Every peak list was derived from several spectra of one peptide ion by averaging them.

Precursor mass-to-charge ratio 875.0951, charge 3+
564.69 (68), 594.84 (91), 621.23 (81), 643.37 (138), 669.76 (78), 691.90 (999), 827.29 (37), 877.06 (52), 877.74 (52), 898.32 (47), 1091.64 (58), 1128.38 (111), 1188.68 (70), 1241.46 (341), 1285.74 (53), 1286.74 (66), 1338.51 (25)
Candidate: [Acetyl]-MESHNGEADDLPPPPPLAAGVEPLK [high, 90%]
Modified residues: acetylation on the N-terminus
Intensity explained: 96%
Order not fixed by the main ion series: M1-E7, P15-K25
Ion assignments:
564.69 68 b10++
594.84 91 y12++
621.23 81 b11++
643.37 138 y13++
669.76 78 b12++
691.90 999 y14++
827.29 37 b7
877.06 52 ?
877.74 52 ?
898.32 47 b8
1091.64 58 y11
1128.38 111 b10
1188.68 70 y12
1241.46 341 b11
1285.74 53 y13
1286.74 66 y13 isotope
1338.51 25 b12

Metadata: The sample was obtained from Zea mays. Fragmentation used: CID.